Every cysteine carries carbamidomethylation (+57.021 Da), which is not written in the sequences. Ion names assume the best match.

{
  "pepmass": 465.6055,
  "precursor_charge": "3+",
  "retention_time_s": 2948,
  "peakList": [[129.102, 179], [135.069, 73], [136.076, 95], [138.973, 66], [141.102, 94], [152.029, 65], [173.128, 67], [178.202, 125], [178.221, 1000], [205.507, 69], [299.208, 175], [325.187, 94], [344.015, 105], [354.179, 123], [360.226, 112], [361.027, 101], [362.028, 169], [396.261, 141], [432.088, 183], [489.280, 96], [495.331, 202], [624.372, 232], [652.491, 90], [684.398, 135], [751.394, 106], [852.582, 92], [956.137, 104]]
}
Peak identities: {"b3-H2O^2+": 141.102, "b3": 299.208, "int(PVQ)": 325.187, "y2": 360.226, "b4": 396.261, "b5": 495.331, "b6": 624.372, "y5": 684.398}
Proposed sequence: KAVPVESPVQK[GG]V (99%)
Formula: C62H107N17O19; Calculated monoisotopic mass: 1393.7929 Da; Bonds covered: 6 of 11; Source protein: Adenosine 3'-phospho 5'-phosphosulfate transporter 1 (SLC35B2, Q8TB61); Position in protein: 421-432; Precursor neutral mass: 1393.795 Da; Order not shown by the fragments: K1-V3, P8-Q10, K11-V12

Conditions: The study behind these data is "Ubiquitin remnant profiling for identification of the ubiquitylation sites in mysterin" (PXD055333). Species of origin: Homo sapiens. Recorded for this sample: strain: HEK293T; material: cells; genotype: mysterin RING finger and RZ finger mutant (H4014N/H4509A) overexpression; extract: K-ε-GG ubiquitin remnant peptide enrichment. Digestion protease: trypsin. Tandem mass spectra were obtained on Orbitrap Fusion Lumos by means of HCD fragmentation.